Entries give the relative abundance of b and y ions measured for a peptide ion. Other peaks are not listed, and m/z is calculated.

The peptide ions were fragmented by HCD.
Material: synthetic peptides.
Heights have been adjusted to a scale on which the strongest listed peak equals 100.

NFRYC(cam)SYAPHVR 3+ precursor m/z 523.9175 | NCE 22
1062.446 (13) [b8]
991.409 (9) [b7]
829.432 (2) [y7]
828.346 (11) [b6]
742.399 (7) [y6]
741.314 (3) [b5]
728.351 (6) [y11++]
698.317 (2) [b11++]
654.817 (11) [y10++]
648.783 (4) [b10++]
581.283 (1) [b4]
580.253 (1) [b9++]
579.336 (25) [y5]
576.766 (1) [y9++]
531.727 (25) [b8++]
508.299 (100) [y4]
496.208 (15) [b7++]
495.235 (1) [y8++]
418.220 (2) [b3]
415.219 (1) [y7++]
414.677 (5) [b6++]
411.246 (5) [y3]
371.703 (4) [y6++]
371.160 (2) [b5++]
290.172 (12) [y5++]
274.187 (2) [y2]
262.119 (1) [b2]
254.653 (44) [y4++]
206.127 (2) [y3++]
175.119 (3) [y1]

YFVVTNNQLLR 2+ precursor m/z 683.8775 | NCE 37
1203.684 (4) [y10]
1056.616 (35) [y9]
957.548 (49) [y8]
858.479 (54) [y7]
757.432 (17) [y6]
643.389 (8) [y5]
529.346 (5) [y4]
429.743 (1) [y7++]
410.207 (12) [b3]
401.287 (6) [y3]
379.219 (1) [y6++]
322.198 (1) [y5++]
311.139 (100) [b2]
288.203 (8) [y2]
175.119 (23) [y1]

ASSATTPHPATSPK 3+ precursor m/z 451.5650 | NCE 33
1036.542 (12) [y10]
935.495 (10) [y9]
834.447 (78) [y8]
737.394 (15) [y7]
641.325 (7) [y13++]
600.335 (100) [y6]
597.809 (29) [y12++]
554.293 (22) [y11++]
518.775 (16) [y10++]
503.282 (9) [y5]
468.251 (10) [y9++]
417.727 (59) [y8++]
369.201 (21) [y7++]
300.671 (25) [y6++]
244.166 (31) [y2]
159.076 (50) [b2]
147.113 (14) [y1]

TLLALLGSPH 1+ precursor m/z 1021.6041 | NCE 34
807.472 (2) [y8]
769.482 (2) [b8]
694.388 (5) [y7]
682.450 (2) [b7]
625.428 (4) [b6]
623.351 (9) [y6]
512.344 (18) [b5]
510.267 (20) [y5]
399.260 (53) [b4]
397.183 (28) [y4]
340.162 (13) [y3]
328.223 (34) [b3]
253.130 (100) [y2]
215.139 (25) [b2]
156.077 (45) [y1]

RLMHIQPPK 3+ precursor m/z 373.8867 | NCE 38
779.435 (5) [b6]
651.376 (21) [b5]
538.292 (100) [b4]
401.233 (43) [b3]
390.221 (12) [b6++]
341.218 (26) [y3]
326.192 (6) [b5++]
270.192 (18) [b2]
269.650 (22) [b4++]
244.166 (42) [y2]
201.120 (2) [b3++]
147.113 (55) [y1]

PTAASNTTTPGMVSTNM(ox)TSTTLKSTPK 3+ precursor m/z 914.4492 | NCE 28
1896.941 (7) [y18]
1512.757 (19) [y14]
1425.725 (9) [y13]
1324.678 (17) [y12]
1236.601 (10) [y24++]
1229.583 (9) [b13]
1210.635 (10) [y11]
1201.083 (9) [y23++]
1130.515 (16) [b12]
1100.545 (8) [y21++]
1063.599 (33) [y10]
1050.022 (10) [y20++]
999.498 (45) [y19++]
999.474 (45) [b11]
962.552 (24) [y9]
948.974 (100) [y18++]
900.448 (12) [y17++]
875.520 (12) [y8]
845.400 (30) [b9]
774.472 (14) [y7]
756.882 (22) [y14++]
713.366 (5) [y13++]
673.424 (7) [y6]
643.305 (18) [b7]
605.821 (6) [y11++]
560.340 (19) [y5]
542.257 (15) [b6]
432.245 (17) [y4]
428.214 (14) [b5]
345.213 (9) [y3]
341.182 (32) [b4]
270.145 (27) [b3]
244.166 (52) [y2]
199.108 (22) [b2]
147.113 (7) [y1]

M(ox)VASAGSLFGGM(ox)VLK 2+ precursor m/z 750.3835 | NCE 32
1352.724 (3) [y14]
1253.656 (41) [y13]
1182.619 (40) [y12]
1095.587 (23) [y11]
1024.550 (47) [y10]
994.466 (2) [b11]
967.528 (14) [y9]
880.496 (13) [y8]
767.412 (30) [y7]
733.355 (2) [b8]
620.344 (27) [y6]
563.322 (7) [y5]
533.239 (3) [b6]
506.301 (3) [y4]
476.217 (3) [b5]
405.180 (12) [b4]
359.265 (6) [y3]
318.148 (98) [b3]
260.197 (9) [y2]
247.111 (100) [b2]
147.113 (9) [y1]

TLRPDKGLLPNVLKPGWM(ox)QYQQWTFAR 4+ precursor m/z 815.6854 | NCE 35
1714.779 (41) [y13]
1227.591 (26) [y9]
1099.532 (32) [y8]
994.604 (94) [b9]
936.469 (100) [y7]
931.483 (22) [y23+++]
881.520 (67) [b8]
857.893 (31) [y13++]
808.410 (80) [y6]
768.436 (35) [b7]
711.415 (45) [b6]
680.352 (88) [y5]
629.372 (31) [b17+++]
583.320 (74) [b5]
497.806 (25) [b9++]
494.272 (57) [y4]
441.264 (51) [b8++]
393.224 (36) [y3]
384.722 (25) [b7++]
371.240 (57) [b3]
246.156 (24) [y2]
215.139 (39) [b2]
186.124 (23) [b3++]
175.119 (97) [y1]

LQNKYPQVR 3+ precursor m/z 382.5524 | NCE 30
904.500 (2) [y7]
790.457 (7) [y6]
662.362 (41) [y5]
647.351 (2) [b5]
516.783 (1) [y8++]
499.299 (100) [y4]
484.288 (1) [b4]
452.754 (4) [y7++]
402.246 (8) [y3]
395.732 (3) [y6++]
356.193 (1) [b3]
331.685 (1) [y5++]
274.187 (6) [y2]
250.153 (7) [y4++]
242.150 (5) [b2]
175.119 (7) [y1]

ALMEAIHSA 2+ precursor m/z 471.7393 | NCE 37
758.350 (24) [y7]
627.310 (25) [y6]
498.267 (18) [y5]
445.212 (8) [b4]
427.230 (9) [y4]
314.146 (100) [y3]
185.128 (96) [b2]
177.087 (5) [y2]

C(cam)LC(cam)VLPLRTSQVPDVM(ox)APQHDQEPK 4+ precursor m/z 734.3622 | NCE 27
1507.685 (5) [y13]
1427.750 (5) [b12]
1049.501 (6) [y9]
978.464 (24) [y8]
925.470 (7) [y24+++]
887.776 (100) [y23+++]
834.432 (37) [y22+++]
820.418 (5) [b14++]
801.409 (62) [y21+++]
763.715 (73) [y20+++]
754.346 (53) [y13++]
731.364 (5) [y19+++]
714.379 (7) [b12++]
664.844 (5) [b11++]
648.306 (22) [y11++]
646.305 (8) [b5]
616.294 (5) [y5]
533.221 (18) [b4]
525.254 (7) [y9++]
503.233 (5) [y13+++]
501.267 (9) [y4]
489.736 (13) [y8++]
434.153 (39) [b3]
274.122 (56) [b2]
244.166 (36) [y2]
147.113 (5) [y1]

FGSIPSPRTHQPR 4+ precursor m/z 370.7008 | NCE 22
638.337 (1) [y5]
594.833 (3) [y10++]
540.783 (1) [b10++]
538.291 (100) [y9++]
489.765 (8) [y8++]
446.249 (14) [y7++]
444.909 (2) [y12+++]
405.213 (1) [b4]
400.230 (2) [y3]
396.891 (2) [y10+++]
360.858 (1) [b10+++]
359.197 (33) [y9+++]
297.835 (1) [y7+++]
292.129 (1) [b3]
272.172 (4) [y2]
205.097 (5) [b2]
175.119 (4) [y1]